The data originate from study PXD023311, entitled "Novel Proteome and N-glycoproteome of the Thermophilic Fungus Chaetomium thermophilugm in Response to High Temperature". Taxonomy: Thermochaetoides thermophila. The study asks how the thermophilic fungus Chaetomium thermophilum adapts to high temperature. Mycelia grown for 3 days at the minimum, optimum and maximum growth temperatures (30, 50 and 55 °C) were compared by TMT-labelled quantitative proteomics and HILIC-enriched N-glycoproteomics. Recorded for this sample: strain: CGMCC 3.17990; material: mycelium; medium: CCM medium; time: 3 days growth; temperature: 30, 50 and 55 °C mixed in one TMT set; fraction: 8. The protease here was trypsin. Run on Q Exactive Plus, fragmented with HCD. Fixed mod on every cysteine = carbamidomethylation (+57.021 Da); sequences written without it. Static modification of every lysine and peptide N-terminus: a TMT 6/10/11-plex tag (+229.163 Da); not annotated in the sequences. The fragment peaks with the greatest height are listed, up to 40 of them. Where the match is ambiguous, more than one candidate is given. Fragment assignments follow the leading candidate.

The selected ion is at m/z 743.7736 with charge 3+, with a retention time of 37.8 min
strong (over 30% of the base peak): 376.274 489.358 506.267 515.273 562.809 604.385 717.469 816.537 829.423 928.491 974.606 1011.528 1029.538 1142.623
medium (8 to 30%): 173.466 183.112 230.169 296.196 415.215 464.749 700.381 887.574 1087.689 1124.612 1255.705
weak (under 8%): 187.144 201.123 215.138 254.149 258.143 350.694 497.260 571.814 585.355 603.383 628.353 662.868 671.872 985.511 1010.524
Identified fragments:
mz,ion
376.27,y(1)
489.36,y(2)
604.39,y(3)
717.47,y(4)
816.54,y(5)
887.57,y(6)
974.61,y(7)
1087.69,y(8)
585.36,b(3)
700.38,b(4)
829.42,b(5)
928.49,b(6)
1029.54,b(7)
1142.62,b(8)
1255.71,b(9)
1011.53,b(7)-H2O
1124.61,b(8)-H2O
183.11,int(VT-H2O)
187.14,int(TI-CO)
201.12,int(VT)
215.14,int(TI)
258.14,int(SAV)
230.17,intact tag
Best match: LNQDEVTIISAVLDLK (prob. 99%)
Mass error: -2.0 ppm; Explained intensity: 74%; Backbone bonds with an ion: 13 of 15; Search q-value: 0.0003; Protein match: Uncharacterized protein (CTHT_0043190, G0SAR2); Protein positions: 239-254; Order taken from the database: L1-Q3